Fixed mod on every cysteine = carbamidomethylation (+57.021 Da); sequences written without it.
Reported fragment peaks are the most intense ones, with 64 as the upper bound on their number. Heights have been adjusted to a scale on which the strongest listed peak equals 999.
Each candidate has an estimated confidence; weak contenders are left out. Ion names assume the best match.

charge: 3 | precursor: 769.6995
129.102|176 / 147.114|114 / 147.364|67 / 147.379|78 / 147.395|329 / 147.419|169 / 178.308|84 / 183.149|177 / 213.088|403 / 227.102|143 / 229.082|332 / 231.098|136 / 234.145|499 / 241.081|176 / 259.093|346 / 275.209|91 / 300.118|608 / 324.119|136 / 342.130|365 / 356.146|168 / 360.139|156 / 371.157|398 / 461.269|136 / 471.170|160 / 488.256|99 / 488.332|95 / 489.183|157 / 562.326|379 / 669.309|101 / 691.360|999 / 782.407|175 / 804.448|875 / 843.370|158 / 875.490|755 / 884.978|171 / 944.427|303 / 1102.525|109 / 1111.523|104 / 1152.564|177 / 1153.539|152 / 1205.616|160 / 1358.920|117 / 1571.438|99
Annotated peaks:
y1	147.114
y2	234.145
y4	461.269
y5	562.326
y6	691.360
y7	804.448
y8	875.490
y11	1205.616
b2	231.098
b3	360.139
b4	489.183
b8	843.370
y1-H2O	129.102
b2-H2O	213.088
b3-H2O	342.130
b4-H2O	471.170
internal-EP	227.102
internal-EE-H2O	241.081
internal-EE	259.093
internal-EEP	356.146
First choice: ETEEPLGSSTASNEAIETNISK - high, 99%
Modifications: none
Molecular formula: C94H155N25O42
Theoretical neutral mass: 2306.0761 Da
Share of listed intensity explained: 61%
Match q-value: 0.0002
From protein: Uncharacterized protein LOC113496571 (LOC113496571, A0A7E5VU14)
Organism: Trichoplusia ni
Order not shown by the fragments: E1-T2, P5-S8, S9-A11, S12-E14, N19-I20

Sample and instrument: Species in the dataset: Spodoptera frugiperda and Trichoplusia ni. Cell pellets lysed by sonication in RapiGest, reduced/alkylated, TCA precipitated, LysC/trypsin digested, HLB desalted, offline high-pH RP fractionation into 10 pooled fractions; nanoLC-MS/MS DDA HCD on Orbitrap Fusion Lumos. Proteins were subjected to digestion with trypsin. Where isotope peaks gave a fragment's charge, it was converted to its singly charged m/z.